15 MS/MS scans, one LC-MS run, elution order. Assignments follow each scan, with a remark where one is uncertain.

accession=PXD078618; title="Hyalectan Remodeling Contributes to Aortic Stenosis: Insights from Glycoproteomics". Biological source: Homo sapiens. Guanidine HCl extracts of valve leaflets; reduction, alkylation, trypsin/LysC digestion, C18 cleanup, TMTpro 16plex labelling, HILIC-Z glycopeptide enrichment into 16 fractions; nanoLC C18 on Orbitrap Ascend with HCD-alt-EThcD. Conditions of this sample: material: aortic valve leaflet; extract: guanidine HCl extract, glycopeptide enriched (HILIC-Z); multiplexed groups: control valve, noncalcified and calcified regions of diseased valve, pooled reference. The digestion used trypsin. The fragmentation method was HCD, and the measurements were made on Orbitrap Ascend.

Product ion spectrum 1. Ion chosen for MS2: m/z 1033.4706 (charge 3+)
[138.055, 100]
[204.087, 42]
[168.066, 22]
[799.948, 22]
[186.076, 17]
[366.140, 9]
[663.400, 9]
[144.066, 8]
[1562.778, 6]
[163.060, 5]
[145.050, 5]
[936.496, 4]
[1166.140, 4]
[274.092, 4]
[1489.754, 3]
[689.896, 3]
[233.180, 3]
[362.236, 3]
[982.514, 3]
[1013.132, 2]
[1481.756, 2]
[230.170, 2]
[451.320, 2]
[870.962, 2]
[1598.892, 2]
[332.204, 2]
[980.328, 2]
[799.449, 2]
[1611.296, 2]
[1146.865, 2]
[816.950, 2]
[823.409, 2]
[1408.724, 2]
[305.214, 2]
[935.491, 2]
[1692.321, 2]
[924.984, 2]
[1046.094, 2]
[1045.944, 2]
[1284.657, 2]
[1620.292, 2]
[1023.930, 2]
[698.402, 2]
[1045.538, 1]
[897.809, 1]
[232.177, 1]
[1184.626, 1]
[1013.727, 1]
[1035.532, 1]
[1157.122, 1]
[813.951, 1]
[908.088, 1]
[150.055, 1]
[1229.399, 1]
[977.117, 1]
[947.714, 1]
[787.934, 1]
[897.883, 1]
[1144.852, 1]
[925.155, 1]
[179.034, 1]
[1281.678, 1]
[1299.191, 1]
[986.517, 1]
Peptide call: (+304.21)-N(+1702.58)NSIPDK(+304.21)
P(correct): 90%
Precursor error: +2.3 ppm | Explained intensity: 70%
Annotated peaks:
138.055,HexNAc fragment oxonium
204.087,HexNAc oxonium
168.066,HexNAc-2H2O oxonium
799.948,Y1 2+
186.076,HexNAc-H2O oxonium
366.140,HexHexNAc oxonium
663.400,y3
144.066,HexNAc fragment oxonium
982.514,Y3 2+
451.320,y1
1598.892,Y1
332.204,y3 2+
305.214,tag ion
698.402,Y0 2+

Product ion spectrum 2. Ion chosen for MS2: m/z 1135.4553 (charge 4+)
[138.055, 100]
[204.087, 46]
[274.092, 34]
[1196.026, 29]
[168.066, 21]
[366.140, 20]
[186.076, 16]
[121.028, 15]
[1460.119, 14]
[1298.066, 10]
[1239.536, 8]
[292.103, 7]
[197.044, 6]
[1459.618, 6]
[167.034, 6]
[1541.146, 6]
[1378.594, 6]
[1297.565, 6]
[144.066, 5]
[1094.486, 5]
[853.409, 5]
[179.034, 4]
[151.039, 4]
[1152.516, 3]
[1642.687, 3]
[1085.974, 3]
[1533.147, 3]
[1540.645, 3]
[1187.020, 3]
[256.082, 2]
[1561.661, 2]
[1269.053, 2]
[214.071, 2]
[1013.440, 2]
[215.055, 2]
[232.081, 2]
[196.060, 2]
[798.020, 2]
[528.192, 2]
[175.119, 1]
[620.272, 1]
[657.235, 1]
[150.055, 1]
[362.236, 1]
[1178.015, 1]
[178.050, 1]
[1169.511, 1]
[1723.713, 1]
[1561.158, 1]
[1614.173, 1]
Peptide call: (+304.21)-GPN(+2350.83)C(+57.02)SEPEC(+57.02)PGNC(+57.02)HLR
P(correct): 90%
Precursor error: +0.8 ppm | Explained intensity: 83%
Annotated peaks:
138.055,HexNAc fragment oxonium
204.087,HexNAc oxonium
274.092,NeuAc-H2O oxonium
1196.026,Y1 2+
168.066,HexNAc-2H2O oxonium
366.140,HexHexNAc oxonium
186.076,HexNAc-H2O oxonium
1460.119,Y4 2+ 13C
1298.066,Y2 2+ 13C
1239.536,y10
292.103,NeuAc oxonium
1459.618,Y4 2+
1541.146,Y5 2+ 13C
1378.594,Y3 2+
1297.565,Y2 2+
144.066,HexNAc fragment oxonium
1094.486,Y0 2+
853.409,y7
1540.645,Y5 2+
1269.053,Y1+Fuc 2+
1013.440,y8
528.192,Hex2HexNAc oxonium
175.119,y1
620.272,y10 2+
657.235,HexHexNAcNeuAc oxonium
362.236,b1

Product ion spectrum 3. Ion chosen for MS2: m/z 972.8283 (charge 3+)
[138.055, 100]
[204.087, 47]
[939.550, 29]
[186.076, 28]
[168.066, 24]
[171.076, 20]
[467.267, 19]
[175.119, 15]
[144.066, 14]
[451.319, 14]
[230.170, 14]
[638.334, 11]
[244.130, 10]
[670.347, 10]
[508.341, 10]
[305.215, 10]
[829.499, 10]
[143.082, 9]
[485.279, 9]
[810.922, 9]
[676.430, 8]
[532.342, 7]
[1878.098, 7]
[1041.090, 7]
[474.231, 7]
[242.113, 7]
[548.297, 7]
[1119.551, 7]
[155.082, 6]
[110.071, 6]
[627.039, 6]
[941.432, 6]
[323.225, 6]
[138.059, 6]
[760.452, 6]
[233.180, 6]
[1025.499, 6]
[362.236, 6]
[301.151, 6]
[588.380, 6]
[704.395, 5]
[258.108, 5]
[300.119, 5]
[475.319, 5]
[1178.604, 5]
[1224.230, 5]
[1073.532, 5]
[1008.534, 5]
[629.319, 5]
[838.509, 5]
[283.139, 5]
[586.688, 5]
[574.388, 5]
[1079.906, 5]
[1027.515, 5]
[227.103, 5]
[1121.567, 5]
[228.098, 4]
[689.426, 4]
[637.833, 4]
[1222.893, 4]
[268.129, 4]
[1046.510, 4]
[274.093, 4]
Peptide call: (+304.21)-QVIQNVTHK(+304.21) plus an N-glycan near 1241 Da; its composition is open
P(correct): 90%
Annotated peaks:
138.055,HexNAc fragment oxonium
204.087,HexNAc oxonium
939.550,Y1 2+
186.076,HexNAc-H2O oxonium
168.066,HexNAc-2H2O oxonium
144.066,HexNAc fragment oxonium
451.319,y1
305.215,tag ion
532.342,b2
1878.098,Y1
1041.090,Y2 2+
110.071,imm H
588.380,y2
689.426,y3

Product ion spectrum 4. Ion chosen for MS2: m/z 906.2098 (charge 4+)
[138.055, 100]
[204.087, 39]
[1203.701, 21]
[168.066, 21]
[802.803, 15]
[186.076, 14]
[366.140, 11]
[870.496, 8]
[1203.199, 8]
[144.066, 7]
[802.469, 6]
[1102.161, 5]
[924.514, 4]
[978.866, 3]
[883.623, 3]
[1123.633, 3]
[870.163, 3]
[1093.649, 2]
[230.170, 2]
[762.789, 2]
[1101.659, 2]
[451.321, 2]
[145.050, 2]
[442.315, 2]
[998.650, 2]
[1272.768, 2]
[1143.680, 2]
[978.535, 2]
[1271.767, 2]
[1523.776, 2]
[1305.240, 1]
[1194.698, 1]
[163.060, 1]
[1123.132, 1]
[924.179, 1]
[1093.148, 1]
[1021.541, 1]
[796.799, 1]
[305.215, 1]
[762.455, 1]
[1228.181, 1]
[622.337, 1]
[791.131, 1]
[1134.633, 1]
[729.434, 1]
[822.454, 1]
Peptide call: (+304.21)-N(+1419.50)VTAQIC(+57.02)IDK(+304.21)K(+304.21)
P(correct): 90%
Precursor error: +1.5 ppm | Explained intensity: 87%
Annotated peaks:
138.055,HexNAc fragment oxonium
204.087,HexNAc oxonium
1203.701,Y1 2+ 13C
168.066,HexNAc-2H2O oxonium
802.803,Y1 3+ 13C
186.076,HexNAc-H2O oxonium
366.140,HexHexNAc oxonium
870.496,Y2 3+ 13C
1203.199,Y1 2+
144.066,HexNAc fragment oxonium
802.469,Y1 3+
1102.161,Y0 2+ 13C
883.623,y2
870.163,Y2 3+
1101.659,Y0 2+
451.321,y1
442.315,y2 2+
998.650,y3
1272.768,y5 13C
1271.767,y5
924.179,Y3 3+
305.215,tag ion

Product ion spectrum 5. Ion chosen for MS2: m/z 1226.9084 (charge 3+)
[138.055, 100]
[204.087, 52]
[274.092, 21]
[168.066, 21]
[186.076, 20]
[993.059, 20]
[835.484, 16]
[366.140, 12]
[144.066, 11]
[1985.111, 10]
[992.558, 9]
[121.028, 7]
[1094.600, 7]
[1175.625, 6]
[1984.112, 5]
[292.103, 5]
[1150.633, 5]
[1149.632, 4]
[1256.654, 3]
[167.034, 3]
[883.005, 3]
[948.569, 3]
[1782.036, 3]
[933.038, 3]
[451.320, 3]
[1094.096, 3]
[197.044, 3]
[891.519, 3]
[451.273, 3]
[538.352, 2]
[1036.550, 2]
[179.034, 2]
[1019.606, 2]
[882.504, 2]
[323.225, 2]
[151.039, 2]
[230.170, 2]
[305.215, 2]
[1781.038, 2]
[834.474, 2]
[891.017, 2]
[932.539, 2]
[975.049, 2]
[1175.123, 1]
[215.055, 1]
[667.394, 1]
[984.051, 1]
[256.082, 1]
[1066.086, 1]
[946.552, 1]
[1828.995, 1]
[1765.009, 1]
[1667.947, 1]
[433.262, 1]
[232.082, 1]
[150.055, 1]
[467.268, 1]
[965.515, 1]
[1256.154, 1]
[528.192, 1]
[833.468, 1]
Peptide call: (+304.21)-NETLALPAESK(+304.21) carrying about 1898 Da of N-glycan of unsettled composition
P(correct): 90%
Annotated peaks:
138.055,HexNAc fragment oxonium
204.087,HexNAc oxonium
274.092,NeuAc-H2O oxonium
168.066,HexNAc-2H2O oxonium
186.076,HexNAc-H2O oxonium
993.059,Y1 2+ 13C
835.484,y5
366.140,HexHexNAc oxonium
144.066,HexNAc fragment oxonium
1985.111,Y1 13C
992.558,Y1 2+
1984.112,Y1
292.103,NeuAc oxonium
948.569,y6
1782.036,Y0 13C
451.320,y1
1094.096,Y2 2+
891.519,Y0 2+ 13C
538.352,y2
1019.606,y7
305.215,tag ion
1781.038,Y0
891.017,Y0 2+
1175.123,Y3 2+
667.394,y3
946.552,b6
1256.154,Y4 2+
528.192,Hex2HexNAc oxonium
833.468,b5

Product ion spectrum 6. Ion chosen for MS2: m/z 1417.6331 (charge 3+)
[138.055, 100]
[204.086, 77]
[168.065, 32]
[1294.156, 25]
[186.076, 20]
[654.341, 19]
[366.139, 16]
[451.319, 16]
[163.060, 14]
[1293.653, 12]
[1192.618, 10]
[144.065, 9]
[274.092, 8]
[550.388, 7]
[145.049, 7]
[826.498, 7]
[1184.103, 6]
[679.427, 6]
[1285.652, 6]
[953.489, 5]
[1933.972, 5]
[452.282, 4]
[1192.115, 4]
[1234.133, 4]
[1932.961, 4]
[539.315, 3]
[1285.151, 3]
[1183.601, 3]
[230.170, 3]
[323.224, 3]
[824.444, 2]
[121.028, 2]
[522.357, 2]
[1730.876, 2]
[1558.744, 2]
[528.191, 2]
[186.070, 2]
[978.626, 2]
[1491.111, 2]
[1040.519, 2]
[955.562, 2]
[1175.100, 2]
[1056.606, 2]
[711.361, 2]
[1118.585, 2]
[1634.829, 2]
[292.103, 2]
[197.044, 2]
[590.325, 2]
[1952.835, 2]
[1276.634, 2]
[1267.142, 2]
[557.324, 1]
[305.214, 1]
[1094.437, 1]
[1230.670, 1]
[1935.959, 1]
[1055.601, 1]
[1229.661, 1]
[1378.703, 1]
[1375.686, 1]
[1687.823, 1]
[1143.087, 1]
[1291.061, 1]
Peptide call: (+304.21)-FSDGLESNSSTQFEVK(+304.21) with an N-glycan of about 1867 Da, composition not settled, taking the precursor as the M+1 isotope peak
P(correct): 90%
Annotated peaks:
138.055,HexNAc fragment oxonium
204.086,HexNAc oxonium
168.065,HexNAc-2H2O oxonium
1294.156,Y1 2+ 13C
186.076,HexNAc-H2O oxonium
654.341,b3
366.139,HexHexNAc oxonium
451.319,y1
1293.653,Y1 2+
1192.618,Y0 2+ 13C
144.065,HexNAc fragment oxonium
550.388,y2
826.498,y4
679.427,y3
953.489,b6
452.282,b1
1192.115,Y0 2+
539.315,b2
824.444,b5
528.191,Hex2HexNAc oxonium
1040.519,b7
1056.606,y6 13C
711.361,b4
305.214,tag ion
1230.670,y8 13C
1055.601,y6
1229.661,y8

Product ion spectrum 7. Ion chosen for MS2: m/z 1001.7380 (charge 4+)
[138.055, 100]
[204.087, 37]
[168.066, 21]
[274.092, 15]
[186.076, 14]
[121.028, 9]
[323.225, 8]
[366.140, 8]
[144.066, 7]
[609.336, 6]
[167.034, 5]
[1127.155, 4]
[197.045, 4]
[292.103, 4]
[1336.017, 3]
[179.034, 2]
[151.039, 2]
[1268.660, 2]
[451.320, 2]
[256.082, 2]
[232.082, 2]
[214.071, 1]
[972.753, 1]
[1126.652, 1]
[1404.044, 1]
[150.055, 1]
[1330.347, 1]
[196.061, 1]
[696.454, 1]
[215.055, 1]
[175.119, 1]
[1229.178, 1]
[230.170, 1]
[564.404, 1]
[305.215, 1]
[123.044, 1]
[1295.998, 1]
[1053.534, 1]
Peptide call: no peptide assigned

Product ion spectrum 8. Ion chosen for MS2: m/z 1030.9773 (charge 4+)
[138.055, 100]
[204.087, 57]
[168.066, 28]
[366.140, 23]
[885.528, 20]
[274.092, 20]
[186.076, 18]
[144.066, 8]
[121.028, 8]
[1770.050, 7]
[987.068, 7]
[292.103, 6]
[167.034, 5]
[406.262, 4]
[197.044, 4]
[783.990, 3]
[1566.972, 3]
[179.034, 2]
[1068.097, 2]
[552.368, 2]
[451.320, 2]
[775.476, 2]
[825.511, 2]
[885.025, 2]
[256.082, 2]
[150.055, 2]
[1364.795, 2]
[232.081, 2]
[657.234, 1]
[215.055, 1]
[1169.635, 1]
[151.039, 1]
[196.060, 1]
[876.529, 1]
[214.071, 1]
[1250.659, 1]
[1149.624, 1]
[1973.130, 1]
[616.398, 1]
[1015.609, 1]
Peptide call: (+304.21)-TPLTANITK(+304.21) with an N-glycan of about 2554 Da, composition not settled
P(correct): 90%
Annotated peaks:
138.055,HexNAc fragment oxonium
204.087,HexNAc oxonium
168.066,HexNAc-2H2O oxonium
366.140,HexHexNAc oxonium
885.528,Y1 2+
274.092,NeuAc-H2O oxonium
186.076,HexNAc-H2O oxonium
144.066,HexNAc fragment oxonium
1770.050,Y1
987.068,Y2 2+
292.103,NeuAc oxonium
406.262,b1
783.990,Y0 2+
1566.972,Y0
1068.097,Y3 2+
552.368,y2
451.320,y1
657.234,HexHexNAcNeuAc oxonium
1973.130,Y2
616.398,b3
1015.609,b7

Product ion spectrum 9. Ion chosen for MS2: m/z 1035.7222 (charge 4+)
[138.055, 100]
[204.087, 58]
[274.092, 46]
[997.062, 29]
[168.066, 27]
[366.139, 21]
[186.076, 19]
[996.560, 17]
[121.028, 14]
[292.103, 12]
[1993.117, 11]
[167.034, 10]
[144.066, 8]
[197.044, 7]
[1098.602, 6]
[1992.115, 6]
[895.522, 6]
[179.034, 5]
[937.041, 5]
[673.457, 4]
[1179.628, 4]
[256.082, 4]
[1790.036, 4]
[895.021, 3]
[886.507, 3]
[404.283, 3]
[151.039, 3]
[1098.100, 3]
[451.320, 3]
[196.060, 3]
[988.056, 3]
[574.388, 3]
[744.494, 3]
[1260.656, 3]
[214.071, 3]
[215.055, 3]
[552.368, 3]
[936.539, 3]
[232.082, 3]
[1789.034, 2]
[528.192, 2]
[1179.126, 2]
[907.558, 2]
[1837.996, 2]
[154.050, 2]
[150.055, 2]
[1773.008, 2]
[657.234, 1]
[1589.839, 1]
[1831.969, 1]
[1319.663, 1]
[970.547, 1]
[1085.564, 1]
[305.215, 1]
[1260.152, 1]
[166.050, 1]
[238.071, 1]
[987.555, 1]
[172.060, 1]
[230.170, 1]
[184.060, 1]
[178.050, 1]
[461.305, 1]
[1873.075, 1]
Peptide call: (+304.21)-VGLVAYSNETK(+304.21) carrying about 2351 Da of N-glycan of unsettled composition
P(correct): 90%
Annotated peaks:
138.055,HexNAc fragment oxonium
204.087,HexNAc oxonium
997.062,Y1 2+ 13C
168.066,HexNAc-2H2O oxonium
366.139,HexHexNAc oxonium
186.076,HexNAc-H2O oxonium
996.560,Y1 2+
1993.117,Y1 13C
144.066,HexNAc fragment oxonium
1098.602,Y2 2+ 13C
1992.115,Y1
895.522,Y0 2+ 13C
673.457,b4
1179.628,Y3 2+ 13C
1790.036,Y0 13C
895.021,Y0 2+
404.283,b1
1098.100,Y2 2+
451.320,y1
574.388,b3
744.494,b5
1260.656,Y4 2+ 13C
552.368,y2
1789.034,Y0
528.192,Hex2HexNAc oxonium
1179.126,Y3 2+
907.558,b6
305.215,tag ion
1260.152,Y4 2+
461.305,b2

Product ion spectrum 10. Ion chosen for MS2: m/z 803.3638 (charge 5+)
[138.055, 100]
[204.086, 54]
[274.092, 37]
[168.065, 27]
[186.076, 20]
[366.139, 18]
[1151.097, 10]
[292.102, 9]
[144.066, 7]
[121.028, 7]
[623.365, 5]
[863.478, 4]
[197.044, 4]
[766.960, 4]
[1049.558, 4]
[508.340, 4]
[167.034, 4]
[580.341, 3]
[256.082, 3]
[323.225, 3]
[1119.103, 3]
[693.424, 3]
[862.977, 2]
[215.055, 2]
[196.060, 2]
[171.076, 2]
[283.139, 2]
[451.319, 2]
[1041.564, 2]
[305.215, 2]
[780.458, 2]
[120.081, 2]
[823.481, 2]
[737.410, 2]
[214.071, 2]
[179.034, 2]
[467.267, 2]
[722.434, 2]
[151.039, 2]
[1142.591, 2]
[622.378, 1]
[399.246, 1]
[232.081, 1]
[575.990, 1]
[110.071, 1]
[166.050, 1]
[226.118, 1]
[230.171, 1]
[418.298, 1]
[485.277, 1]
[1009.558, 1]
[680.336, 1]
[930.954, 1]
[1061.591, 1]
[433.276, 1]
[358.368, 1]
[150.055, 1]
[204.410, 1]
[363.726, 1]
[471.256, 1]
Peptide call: (+304.21)-GAFISN(+1913.68)FSM(+15.99)TVDGK(+304.21) as its M+1 isotope
P(correct): 90%
Explained intensity: 81%
Annotated peaks:
138.055,HexNAc fragment oxonium
204.086,HexNAc oxonium
274.092,NeuAc-H2O oxonium
168.065,HexNAc-2H2O oxonium
186.076,HexNAc-H2O oxonium
366.139,HexHexNAc oxonium
1151.097,Y1 2+
292.102,NeuAc oxonium
144.066,HexNAc fragment oxonium
623.365,y3
1049.558,Y0 2+
508.340,y2
580.341,b3
693.424,b4
451.319,y1
1041.564,b7
305.215,tag ion
780.458,b5
120.081,imm F
823.481,y5
722.434,y4
433.276,b2

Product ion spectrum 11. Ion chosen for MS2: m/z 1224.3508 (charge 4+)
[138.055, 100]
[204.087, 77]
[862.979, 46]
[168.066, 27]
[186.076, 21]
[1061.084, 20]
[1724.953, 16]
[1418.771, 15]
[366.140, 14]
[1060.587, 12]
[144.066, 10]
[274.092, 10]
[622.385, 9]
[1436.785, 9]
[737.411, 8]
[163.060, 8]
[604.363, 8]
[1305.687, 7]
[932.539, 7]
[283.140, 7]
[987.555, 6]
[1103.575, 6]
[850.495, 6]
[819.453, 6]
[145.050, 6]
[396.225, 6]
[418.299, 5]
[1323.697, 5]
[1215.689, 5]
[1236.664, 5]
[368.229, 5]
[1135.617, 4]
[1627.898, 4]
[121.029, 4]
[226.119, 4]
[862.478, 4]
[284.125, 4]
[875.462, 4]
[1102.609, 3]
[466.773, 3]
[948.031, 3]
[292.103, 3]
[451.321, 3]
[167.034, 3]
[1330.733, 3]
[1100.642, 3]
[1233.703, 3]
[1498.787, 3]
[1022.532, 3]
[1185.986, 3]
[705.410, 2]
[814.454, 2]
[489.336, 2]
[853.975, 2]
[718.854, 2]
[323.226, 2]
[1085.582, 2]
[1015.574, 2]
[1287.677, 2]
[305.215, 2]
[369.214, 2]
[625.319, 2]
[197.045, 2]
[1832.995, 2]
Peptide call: not identified

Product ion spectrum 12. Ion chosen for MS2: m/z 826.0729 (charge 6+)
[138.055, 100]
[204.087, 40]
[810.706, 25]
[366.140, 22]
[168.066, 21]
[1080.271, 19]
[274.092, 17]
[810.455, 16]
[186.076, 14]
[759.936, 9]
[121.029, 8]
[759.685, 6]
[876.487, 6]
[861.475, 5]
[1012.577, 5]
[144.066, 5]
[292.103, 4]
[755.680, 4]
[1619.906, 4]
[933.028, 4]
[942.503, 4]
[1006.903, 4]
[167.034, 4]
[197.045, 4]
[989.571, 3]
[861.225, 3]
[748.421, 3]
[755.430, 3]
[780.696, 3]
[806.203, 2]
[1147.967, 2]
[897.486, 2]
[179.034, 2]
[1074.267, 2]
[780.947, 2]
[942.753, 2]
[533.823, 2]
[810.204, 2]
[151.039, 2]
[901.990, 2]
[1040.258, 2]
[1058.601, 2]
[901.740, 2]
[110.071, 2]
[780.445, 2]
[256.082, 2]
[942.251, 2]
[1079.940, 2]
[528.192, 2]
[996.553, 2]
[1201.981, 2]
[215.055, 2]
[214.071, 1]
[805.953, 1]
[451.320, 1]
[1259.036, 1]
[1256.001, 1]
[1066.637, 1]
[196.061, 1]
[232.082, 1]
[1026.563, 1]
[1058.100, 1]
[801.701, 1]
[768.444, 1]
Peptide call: (+304.21)-VDK(+304.21)DLQSLEDILHQVEN(+1913.68)K(+304.21) as its M+2 isotope
P(correct): 90%
Explained intensity: 79%
Annotated peaks:
138.055,HexNAc fragment oxonium
204.087,HexNAc oxonium
366.140,HexHexNAc oxonium
168.066,HexNAc-2H2O oxonium
1080.271,Y1 3+
274.092,NeuAc-H2O oxonium
810.455,b9-NH3 2+
186.076,HexNAc-H2O oxonium
759.936,Y0 4+ 13C
759.685,Y0 4+
876.487,b10 2+
861.475,Y2 4+ 13C
1012.577,Y0 3+
144.066,HexNAc fragment oxonium
292.103,NeuAc oxonium
1619.906,b9-NH3
933.028,b11 2+
942.503,Y4 4+ 13C
989.571,b12 2+
861.225,Y2 4+
748.421,b14 3+
1147.967,Y2 3+
942.753,Y4 4+ 13C2
533.823,b4 2+
901.990,Y3 4+ 13C
1058.601,b13 2+ 13C
901.740,Y3 4+
110.071,imm H
942.251,Y4 4+
528.192,Hex2HexNAc oxonium
1201.981,Y3 3+
451.320,y1
1256.001,Y4 3+
1066.637,b4
1058.100,b13 2+

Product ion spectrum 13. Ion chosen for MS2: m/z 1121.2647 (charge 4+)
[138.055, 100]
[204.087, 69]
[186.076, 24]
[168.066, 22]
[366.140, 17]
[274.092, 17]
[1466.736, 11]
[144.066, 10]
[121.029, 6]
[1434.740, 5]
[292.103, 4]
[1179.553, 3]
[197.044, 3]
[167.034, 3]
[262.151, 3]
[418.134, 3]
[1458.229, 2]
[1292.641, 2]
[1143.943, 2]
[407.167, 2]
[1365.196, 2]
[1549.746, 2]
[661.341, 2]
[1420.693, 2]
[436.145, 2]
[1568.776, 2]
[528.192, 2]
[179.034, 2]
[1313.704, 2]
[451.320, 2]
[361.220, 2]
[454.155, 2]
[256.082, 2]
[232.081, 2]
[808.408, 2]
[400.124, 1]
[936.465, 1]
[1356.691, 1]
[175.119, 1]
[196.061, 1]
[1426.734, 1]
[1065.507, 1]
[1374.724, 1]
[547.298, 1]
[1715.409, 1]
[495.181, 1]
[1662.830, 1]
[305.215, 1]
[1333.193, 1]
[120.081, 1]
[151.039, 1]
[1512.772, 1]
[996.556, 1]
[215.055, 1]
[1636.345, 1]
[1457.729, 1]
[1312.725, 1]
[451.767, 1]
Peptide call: (+304.21)-M(+15.99)LN(+1751.62)TSSLLEQLNEQFNWVSR as its M+1 isotope
P(correct): 90%
Explained intensity: 84%
Annotated peaks:
138.055,HexNAc fragment oxonium
204.087,HexNAc oxonium
186.076,HexNAc-H2O oxonium
168.066,HexNAc-2H2O oxonium
366.140,HexHexNAc oxonium
274.092,NeuAc-H2O oxonium
1466.736,Y1 2+
144.066,HexNAc fragment oxonium
292.103,NeuAc oxonium
1179.553,y9
262.151,y2
1292.641,y10
1365.196,Y0 2+
1549.746,y12
661.341,y5
1420.693,y11
528.192,Hex2HexNAc oxonium
361.220,y3
808.408,y6
936.465,y7
175.119,y1
1065.507,y8
547.298,y4
1662.830,y13
305.215,tag ion
120.081,imm F

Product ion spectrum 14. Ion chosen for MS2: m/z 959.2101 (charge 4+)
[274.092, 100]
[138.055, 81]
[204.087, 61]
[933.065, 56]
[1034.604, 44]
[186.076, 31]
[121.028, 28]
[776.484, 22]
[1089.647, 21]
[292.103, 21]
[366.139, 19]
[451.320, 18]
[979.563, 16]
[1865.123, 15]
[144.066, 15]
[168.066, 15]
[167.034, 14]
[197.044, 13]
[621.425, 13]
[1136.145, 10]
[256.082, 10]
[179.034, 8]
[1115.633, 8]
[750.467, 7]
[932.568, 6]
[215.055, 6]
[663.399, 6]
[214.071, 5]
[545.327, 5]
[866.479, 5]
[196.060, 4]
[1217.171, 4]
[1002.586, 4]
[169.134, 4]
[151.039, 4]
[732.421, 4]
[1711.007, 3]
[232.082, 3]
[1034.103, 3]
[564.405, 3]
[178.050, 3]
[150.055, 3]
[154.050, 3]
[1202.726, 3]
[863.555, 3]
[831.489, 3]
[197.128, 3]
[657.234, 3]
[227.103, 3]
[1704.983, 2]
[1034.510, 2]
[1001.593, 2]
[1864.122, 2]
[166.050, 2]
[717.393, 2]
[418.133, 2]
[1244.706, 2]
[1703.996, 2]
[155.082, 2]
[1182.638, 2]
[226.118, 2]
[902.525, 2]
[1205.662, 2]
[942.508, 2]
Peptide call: (+304.21)-SATVIPEIEGIK(+304.21) with O-linked sugar of composition HexNAc3Hex3NeuAc3 (+1968.683 Da); the site is not settled
P(correct): 90%
Annotated peaks:
274.092,NeuAc-H2O oxonium
138.055,HexNAc fragment oxonium
204.087,HexNAc oxonium
933.065,Y0 2+
1034.604,Y1 2+
186.076,HexNAc-H2O oxonium
776.484,b5
1089.647,y7
292.103,NeuAc oxonium
366.139,HexHexNAc oxonium
451.320,y1
1865.123,Y0
144.066,HexNAc fragment oxonium
168.066,HexNAc-2H2O oxonium
621.425,y3
750.467,y4
663.399,b4
545.327,y7 2+
1002.586,b7
564.405,y2
1202.726,y8
863.555,y5
657.234,HexHexNAcNeuAc oxonium
227.103,internal-PE
1244.706,b9

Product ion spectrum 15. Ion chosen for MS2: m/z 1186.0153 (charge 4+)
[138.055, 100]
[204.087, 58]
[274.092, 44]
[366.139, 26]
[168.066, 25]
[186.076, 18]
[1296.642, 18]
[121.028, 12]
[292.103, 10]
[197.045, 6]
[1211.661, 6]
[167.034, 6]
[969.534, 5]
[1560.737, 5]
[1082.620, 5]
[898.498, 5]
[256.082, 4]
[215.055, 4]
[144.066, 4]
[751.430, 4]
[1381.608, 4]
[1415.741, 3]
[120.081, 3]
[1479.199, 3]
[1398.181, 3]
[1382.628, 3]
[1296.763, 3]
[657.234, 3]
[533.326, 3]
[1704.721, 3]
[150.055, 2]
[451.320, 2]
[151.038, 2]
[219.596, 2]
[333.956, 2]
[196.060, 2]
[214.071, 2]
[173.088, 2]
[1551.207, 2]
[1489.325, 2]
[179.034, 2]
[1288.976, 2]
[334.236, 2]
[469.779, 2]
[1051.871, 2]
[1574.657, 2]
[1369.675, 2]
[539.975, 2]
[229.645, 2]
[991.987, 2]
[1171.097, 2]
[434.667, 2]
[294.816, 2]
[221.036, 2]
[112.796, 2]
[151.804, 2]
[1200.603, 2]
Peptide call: (+304.21)-LDAFFALEGFPTEPN(+2350.83)SSSR as its M+1 isotope
P(correct): 90%
Explained intensity: 78%
Annotated peaks:
138.055,HexNAc fragment oxonium
204.087,HexNAc oxonium
274.092,NeuAc-H2O oxonium
366.139,HexHexNAc oxonium
168.066,HexNAc-2H2O oxonium
186.076,HexNAc-H2O oxonium
1296.642,Y1 2+
292.103,NeuAc oxonium
1211.661,b8
969.534,b6
1082.620,b7
898.498,b5
144.066,HexNAc fragment oxonium
751.430,b4
1415.741,b10
120.081,imm F
1479.199,Y3 2+
1398.181,Y2 2+
657.234,HexHexNAcNeuAc oxonium
533.326,b2
1369.675,Y1+Fuc 2+